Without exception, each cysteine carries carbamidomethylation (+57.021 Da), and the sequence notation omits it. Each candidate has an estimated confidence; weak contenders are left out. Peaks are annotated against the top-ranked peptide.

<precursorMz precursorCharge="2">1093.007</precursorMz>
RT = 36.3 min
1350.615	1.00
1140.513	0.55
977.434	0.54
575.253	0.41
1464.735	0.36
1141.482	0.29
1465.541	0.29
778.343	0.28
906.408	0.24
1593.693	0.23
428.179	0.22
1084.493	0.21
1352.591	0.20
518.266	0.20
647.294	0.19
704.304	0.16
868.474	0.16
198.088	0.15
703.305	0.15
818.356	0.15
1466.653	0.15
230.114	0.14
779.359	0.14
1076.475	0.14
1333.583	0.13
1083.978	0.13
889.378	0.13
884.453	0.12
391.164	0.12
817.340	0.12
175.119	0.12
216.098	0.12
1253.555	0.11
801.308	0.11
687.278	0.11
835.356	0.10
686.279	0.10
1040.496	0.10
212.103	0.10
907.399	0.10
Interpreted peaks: {"y_4+": 518.27, "y_5+": 647.29, "y_6+": 778.34, "y_7+": 906.41, "y_8+": 977.43, "y_9+": 1140.51, "y_11+": 1350.62, "y_13+": 1593.69, "b_2+": 230.11, "b_7+": 835.36, "y_7-NH3+": 889.38, "y_11-NH3+": 1333.58, "b_2-H2O+": 212.10, "b_4-NH3+": 428.18, "b_5-NH3+": 575.25, "b_6-H2O+": 703.31, "b_7-H2O+": 817.34, "precursor-H2O++": 1083.98, "precursor-NH3++": 1084.49, "TN-H2O internal": 198.09, "TN internal": 216.10, "NFE internal": 391.16}
Likeliest peptide: QTTNFENPIYAQMENEQK
Assignment confidence: 99%
Intensity explained: 65% | Bonds covered: 9 of 17 | Source protein: Low-density lipoprotein receptor-related protein 2 (LRP2, P98164) | Location: 4589-4606 | Taxon: Homo sapiens | Residues the ladder does not order: Q1-T2, T3-F5, E6-N7, P8-I9, N15-K18

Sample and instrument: Organism(s): Homo sapiens. Sample details: material: kidney biopsy, formalin-fixed paraffin-embedded; clinical group: focal segmental glomerulosclerosis (children). Digestion of the proteins employed trypsin. Acquired on Q Exactive HF with HCD.